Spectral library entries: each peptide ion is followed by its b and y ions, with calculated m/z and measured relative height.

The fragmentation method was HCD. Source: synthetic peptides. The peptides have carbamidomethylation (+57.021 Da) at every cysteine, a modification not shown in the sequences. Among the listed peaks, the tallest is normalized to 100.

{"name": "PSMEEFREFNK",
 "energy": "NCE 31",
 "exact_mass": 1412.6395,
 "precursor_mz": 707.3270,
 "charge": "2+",
 "peakList": {"147.113": [27.9, "y1"], "185.092": [83.0, "b2"], "261.156": [27.5, "y2"], "316.133": [9.3, "b3"], "408.224": [8.3, "y3"], "445.175": [24.7, "b4"], "549.764": [9.1, "y8++"], "574.218": [11.5, "b5"], "615.285": [37.0, "y9++"], "634.274": [28.8, "b10++"], "658.801": [69.5, "y10++"], "693.368": [20.9, "y5"], "840.436": [50.1, "y6"], "877.387": [8.3, "b7"], "969.479": [77.2, "y7"], "1006.430": [8.7, "b8"], "1098.521": [100.0, "y8"], "1153.498": [25.9, "b9"], "1229.562": [73.2, "y9"], "1267.541": [25.7, "b10"], "1316.594": [99.9, "y10"]}}

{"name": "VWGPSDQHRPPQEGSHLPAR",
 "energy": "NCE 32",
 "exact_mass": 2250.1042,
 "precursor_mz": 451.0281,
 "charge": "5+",
 "peakList": {"172.108": [7.5, "y3++"], "175.119": [22.7, "y1"], "228.650": [2.1, "y4++"], "246.156": [3.9, "y2"], "286.155": [8.7, "b2"], "297.180": [6.5, "y5++"], "340.696": [2.4, "y6++"], "343.209": [100.0, "y3"], "369.206": [4.9, "y7++"], "448.909": [6.6, "y12+++"], "456.293": [18.3, "y4"], "494.596": [11.6, "y13+++"], "527.261": [3.3, "b5"], "537.282": [7.6, "y14+++"], "546.283": [7.2, "y10++"], "575.624": [10.1, "y15+++"], "594.810": [15.1, "y11++"], "604.635": [32.3, "y16+++"], "636.975": [13.2, "b17+++"], "636.986": [13.2, "y17+++"], "655.993": [16.9, "y18+++"], "672.860": [7.1, "y12++"], "737.405": [3.9, "y7"], "741.390": [9.6, "y13++"], "805.419": [5.3, "y14++"]}}

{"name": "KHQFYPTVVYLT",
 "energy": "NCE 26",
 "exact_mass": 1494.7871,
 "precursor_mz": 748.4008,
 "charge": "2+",
 "peakList": {"120.066": [2.4, "y1"], "233.150": [22.4, "y2"], "266.161": [3.0, "b2"], "394.220": [2.8, "b3"], "396.213": [7.9, "y3"], "451.730": [3.2, "b7++"], "495.281": [2.1, "y4"], "501.264": [42.3, "b8++"], "541.288": [3.7, "b4"], "550.798": [100.0, "b9++"], "632.330": [92.7, "b10++"], "688.872": [47.7, "b11++"], "704.352": [15.2, "b5"], "792.450": [4.7, "y7"], "801.404": [1.4, "b6"], "902.452": [3.9, "b7"], "955.513": [1.2, "y8"], "1001.520": [24.1, "b8"], "1100.589": [52.2, "b9"], "1263.652": [23.2, "b10"]}}

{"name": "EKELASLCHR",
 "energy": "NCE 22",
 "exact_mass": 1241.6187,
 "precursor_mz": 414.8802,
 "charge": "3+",
 "peakList": {"156.593": [8.8, "y2++"], "175.119": [12.5, "y1"], "236.608": [21.4, "y3++"], "293.150": [22.3, "y4++"], "312.178": [30.1, "y2"], "336.666": [41.9, "y5++"], "372.185": [46.9, "y6++"], "387.187": [8.7, "b3"], "428.727": [35.9, "y7++"], "472.209": [100.0, "y3"], "493.248": [96.7, "y8++"], "500.271": [5.1, "b4"], "534.761": [5.0, "b9++"], "557.295": [14.2, "y9++"], "585.293": [27.1, "y4"], "658.341": [9.8, "b6"], "672.325": [22.2, "y5"], "743.362": [10.8, "y6"]}}

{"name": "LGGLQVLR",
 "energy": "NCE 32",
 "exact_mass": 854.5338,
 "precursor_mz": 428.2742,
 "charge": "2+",
 "peakList": {"171.113": [18.4, "b2"], "175.119": [17.3, "y1"], "228.134": [21.5, "b3"], "258.169": [1.1, "y4++"], "288.203": [8.7, "y2"], "314.711": [1.2, "y5++"], "341.218": [2.3, "b4"], "371.732": [0.3, "y7++"], "387.271": [18.3, "y3"], "469.277": [0.7, "b5"], "515.330": [36.4, "y4"], "568.345": [1.3, "b6"], "628.414": [7.1, "y5"], "685.436": [35.1, "y6"], "742.457": [100.0, "y7"]}}

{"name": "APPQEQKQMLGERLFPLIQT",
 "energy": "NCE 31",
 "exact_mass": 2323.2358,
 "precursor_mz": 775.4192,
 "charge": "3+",
 "peakList": {"120.066": [16.3, "y1"], "169.097": [34.6, "b2"], "248.124": [44.6, "y2"], "266.150": [3.4, "b3"], "361.208": [5.8, "y3"], "394.208": [5.9, "b4"], "454.235": [0.8, "b8++"], "519.755": [1.5, "b9++"], "523.251": [8.6, "b5"], "571.345": [11.1, "y5"], "576.298": [3.1, "b10++"], "651.310": [5.6, "b6"], "709.397": [0.7, "y12++"], "718.413": [1.2, "y6"], "747.380": [4.2, "b13++"], "779.405": [5.2, "b7"], "803.922": [9.1, "b14++"], "877.456": [55.5, "b15++"], "907.463": [2.3, "b8"], "925.983": [7.2, "b16++"], "982.525": [100.0, "b17++"], "1030.054": [2.2, "y17++"], "1039.067": [60.4, "b18++"], "1078.580": [4.0, "y18++"], "1103.096": [4.3, "b19++"], "1151.588": [3.0, "b10"], "1173.663": [2.3, "y10"], "1753.905": [0.8, "b15"]}}

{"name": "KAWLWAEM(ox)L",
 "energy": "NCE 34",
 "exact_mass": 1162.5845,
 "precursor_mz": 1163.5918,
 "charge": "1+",
 "peakList": {"132.102": [4.7, "y1"], "200.139": [20.4, "b2"], "279.137": [47.3, "y2"], "386.219": [53.9, "b3"], "408.180": [21.0, "y3"], "479.217": [16.3, "y4"], "499.303": [100.0, "b4"], "665.296": [18.8, "y5"], "685.382": [50.5, "b5"], "756.419": [32.6, "b6"], "885.462": [15.2, "b7"]}}

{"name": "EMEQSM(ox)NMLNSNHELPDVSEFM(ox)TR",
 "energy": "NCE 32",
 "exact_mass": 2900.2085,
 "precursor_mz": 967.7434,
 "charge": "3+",
 "peakList": {"175.119": [9.7, "y1"], "261.090": [15.7, "b2"], "276.167": [3.4, "y2"], "390.133": [6.1, "b3"], "549.250": [12.3, "y9++"], "570.270": [8.0, "y4"], "605.224": [3.4, "b5"], "699.313": [4.8, "y5"], "738.843": [9.6, "y12++"], "786.345": [20.4, "y6"], "795.865": [3.9, "y13++"], "839.380": [10.4, "y14++"], "885.413": [25.3, "y7"], "896.402": [23.0, "y15++"], "952.944": [23.1, "y16++"], "1000.440": [11.6, "y8"], "1018.464": [11.3, "y17++"], "1075.486": [19.8, "y18++"], "1097.493": [100.0, "y9"], "1149.003": [11.3, "y19++"], "1192.519": [25.8, "y20++"], "1210.577": [25.9, "y10"], "1339.620": [13.0, "y11"], "1476.679": [7.0, "y12"]}}

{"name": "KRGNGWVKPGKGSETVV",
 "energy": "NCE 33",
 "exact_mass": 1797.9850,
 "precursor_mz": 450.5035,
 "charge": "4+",
 "peakList": {"118.086": [100.0, "y1"], "217.155": [7.9, "y2"], "228.638": [1.0, "b4++"], "285.203": [1.8, "b2"], "350.188": [22.9, "b6++"], "399.722": [21.3, "b7++"], "451.590": [4.1, "b13+++"], "456.268": [3.0, "b4"], "463.770": [26.7, "b8++"], "494.604": [8.8, "b14+++"], "512.296": [3.8, "b9++"], "513.289": [16.2, "b5"], "528.286": [27.5, "b15+++"], "540.807": [2.7, "b10++"], "604.854": [8.2, "b11++"], "633.365": [5.0, "b12++"], "672.370": [2.1, "y13++"], "676.881": [5.0, "b13++"], "699.369": [14.6, "b6"], "729.391": [3.1, "y14++"], "741.402": [10.3, "b14++"], "791.926": [13.6, "b15++"], "798.437": [30.4, "b7"], "926.532": [7.5, "b8"]}}

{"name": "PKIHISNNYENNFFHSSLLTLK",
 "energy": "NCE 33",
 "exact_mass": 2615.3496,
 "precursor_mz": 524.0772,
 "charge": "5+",
 "peakList": {"147.113": [35.9, "y1"], "226.155": [13.1, "b2"], "260.197": [19.2, "y2"], "295.195": [6.0, "b5++"], "361.245": [24.0, "y3"], "395.732": [23.8, "b7++"], "449.771": [15.5, "y8++"], "452.754": [100.0, "b8++"], "474.329": [9.3, "y4"], "476.298": [7.3, "b4"], "523.306": [15.8, "y9++"], "534.285": [13.6, "b9++"], "589.382": [7.0, "b5"], "596.840": [13.5, "y10++"], "598.807": [9.5, "b10++"], "648.311": [5.8, "b16+++"], "653.861": [12.3, "y11++"], "655.828": [6.1, "b11++"], "676.414": [6.3, "b6"], "710.883": [21.9, "y12++"], "761.477": [22.3, "y7"], "775.404": [9.0, "y13++"], "898.536": [17.3, "y8"], "904.500": [5.9, "b8"], "1045.604": [6.1, "y9"]}}